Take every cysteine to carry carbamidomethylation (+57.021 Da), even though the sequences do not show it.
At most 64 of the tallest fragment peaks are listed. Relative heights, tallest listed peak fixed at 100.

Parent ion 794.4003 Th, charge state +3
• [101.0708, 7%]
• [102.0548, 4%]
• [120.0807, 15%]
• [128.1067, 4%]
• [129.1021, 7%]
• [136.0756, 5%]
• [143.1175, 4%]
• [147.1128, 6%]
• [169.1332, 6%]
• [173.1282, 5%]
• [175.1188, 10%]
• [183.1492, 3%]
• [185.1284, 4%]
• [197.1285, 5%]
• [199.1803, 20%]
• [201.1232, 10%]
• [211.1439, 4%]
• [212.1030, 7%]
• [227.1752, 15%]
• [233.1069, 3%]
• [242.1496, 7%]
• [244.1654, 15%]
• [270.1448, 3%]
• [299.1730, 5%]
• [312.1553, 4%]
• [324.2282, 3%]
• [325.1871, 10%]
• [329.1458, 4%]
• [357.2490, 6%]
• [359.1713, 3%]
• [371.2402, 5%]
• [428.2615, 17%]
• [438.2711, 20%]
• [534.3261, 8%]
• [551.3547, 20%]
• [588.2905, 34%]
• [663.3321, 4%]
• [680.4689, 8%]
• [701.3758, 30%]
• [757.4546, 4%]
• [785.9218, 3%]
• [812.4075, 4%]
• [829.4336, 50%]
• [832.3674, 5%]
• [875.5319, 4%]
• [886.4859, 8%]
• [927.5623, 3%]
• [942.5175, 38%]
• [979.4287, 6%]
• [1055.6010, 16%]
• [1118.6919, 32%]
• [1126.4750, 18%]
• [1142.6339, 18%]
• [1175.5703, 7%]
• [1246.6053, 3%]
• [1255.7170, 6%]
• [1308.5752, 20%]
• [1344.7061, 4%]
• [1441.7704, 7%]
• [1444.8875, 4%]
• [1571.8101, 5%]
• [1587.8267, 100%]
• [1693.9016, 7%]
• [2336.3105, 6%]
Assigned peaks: 175.1188 = y1+ +R, 371.2402 = y3+ +PV, 428.2615 = y4+ +G, 588.2905 = y5+ +C, 701.3758 = y6+ +L, 829.4336 = y7+ +Q, 942.5175 = y8+ +L, 1055.6010 = y9+ +L, 1142.6339 = y10+ +S, 1255.7170 = y11+ +L, 201.1232 = b2+ +IS, 832.3674 = b8+, 979.4287 = b9+ +F, 1126.4750 = b10+ +M(+15.99), 812.4075 = y7-NH3+, 270.1448 = b3-H2O+, 1308.5752 = b12-H2O+, 173.1282 = a2+, 169.1332 = PV-CO internal, 197.1285 = PV internal, 199.1803 = LL-CO internal, 227.1752 = LL internal, 242.1496 = LQ internal, 101.0708 = imm Q, 102.0548 = imm E, 120.0807 = imm F
Matches: {"ISSTAENEFM(+15.99)LSLLQLCGPVR": 0.99}
Measured neutral mass: 2380.179 Da

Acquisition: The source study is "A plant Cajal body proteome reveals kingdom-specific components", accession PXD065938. Material from Nicotiana benthamiana was analysed. Proteins were cut into peptides with trypsin. Note that fragments of known charge are reported as if singly charged.